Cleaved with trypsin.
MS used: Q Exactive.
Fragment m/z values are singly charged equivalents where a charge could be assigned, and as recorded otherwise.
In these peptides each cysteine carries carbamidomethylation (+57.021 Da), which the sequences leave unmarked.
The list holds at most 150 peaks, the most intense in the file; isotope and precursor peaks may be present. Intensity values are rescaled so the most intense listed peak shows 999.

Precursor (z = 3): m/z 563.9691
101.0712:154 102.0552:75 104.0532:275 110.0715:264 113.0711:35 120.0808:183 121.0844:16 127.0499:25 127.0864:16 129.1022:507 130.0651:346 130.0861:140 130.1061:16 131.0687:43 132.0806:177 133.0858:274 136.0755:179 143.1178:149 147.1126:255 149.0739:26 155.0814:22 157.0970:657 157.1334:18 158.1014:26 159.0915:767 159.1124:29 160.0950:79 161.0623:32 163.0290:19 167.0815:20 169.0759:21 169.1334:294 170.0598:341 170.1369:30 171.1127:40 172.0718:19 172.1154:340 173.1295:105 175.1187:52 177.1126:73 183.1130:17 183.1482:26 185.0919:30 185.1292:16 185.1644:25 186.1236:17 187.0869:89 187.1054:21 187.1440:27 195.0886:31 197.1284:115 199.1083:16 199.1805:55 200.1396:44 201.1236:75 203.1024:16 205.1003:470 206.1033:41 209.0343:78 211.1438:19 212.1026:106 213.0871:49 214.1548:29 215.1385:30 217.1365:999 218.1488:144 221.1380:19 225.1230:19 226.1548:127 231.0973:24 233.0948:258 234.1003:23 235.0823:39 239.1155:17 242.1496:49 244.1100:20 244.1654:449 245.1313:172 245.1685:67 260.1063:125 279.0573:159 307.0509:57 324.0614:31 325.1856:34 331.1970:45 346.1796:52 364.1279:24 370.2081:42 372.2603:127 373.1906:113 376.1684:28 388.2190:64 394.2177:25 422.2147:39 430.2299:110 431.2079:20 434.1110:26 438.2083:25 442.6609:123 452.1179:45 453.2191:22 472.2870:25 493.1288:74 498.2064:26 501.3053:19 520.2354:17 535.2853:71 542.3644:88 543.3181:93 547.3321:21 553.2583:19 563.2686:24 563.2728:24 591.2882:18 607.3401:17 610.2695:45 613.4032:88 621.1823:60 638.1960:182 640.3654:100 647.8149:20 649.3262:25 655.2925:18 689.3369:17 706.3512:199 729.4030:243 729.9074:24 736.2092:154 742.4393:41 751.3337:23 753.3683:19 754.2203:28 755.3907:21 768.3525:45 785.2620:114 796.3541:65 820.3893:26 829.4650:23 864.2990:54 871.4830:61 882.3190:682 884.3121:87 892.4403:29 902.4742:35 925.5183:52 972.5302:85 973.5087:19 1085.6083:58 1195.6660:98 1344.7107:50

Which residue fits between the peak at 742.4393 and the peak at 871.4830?
Observed 129.0437, residue mass 129.0426, matched to glutamine (Q) with deamidation.

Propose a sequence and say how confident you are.
TMLMQLTQ(+0.98)EAGIKPK (99%)

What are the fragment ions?
Imm-Q 101.07
Imm-E 102.06
Imm-M 104.05
y1-H2O 129.10
y1-NH3 130.09
y1-H2O iso1 130.11
y1 147.11
a2 205.10
a2 iso1 206.10
y2-H2O 226.15
b2 233.09
b2 iso1 234.10
internal AGI 242.15
y2 244.17
y2 iso1 245.17
b3 346.18
y3 372.26
internal LMQ 373.19
internal MLM 376.17
y5 542.36
y10²⁺ 543.32
y11²⁺ 607.34
y6 613.40
y13²⁺ 729.40
y13²⁺ iso1 729.91
y7 742.44
y8 871.48
y9 972.53
y10 1085.61
y11-H2O 1195.67
y12 1344.71

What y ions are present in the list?
y1, y2, y3, y5, y6, y7, y8, y9, y10, y11, y12 and y13.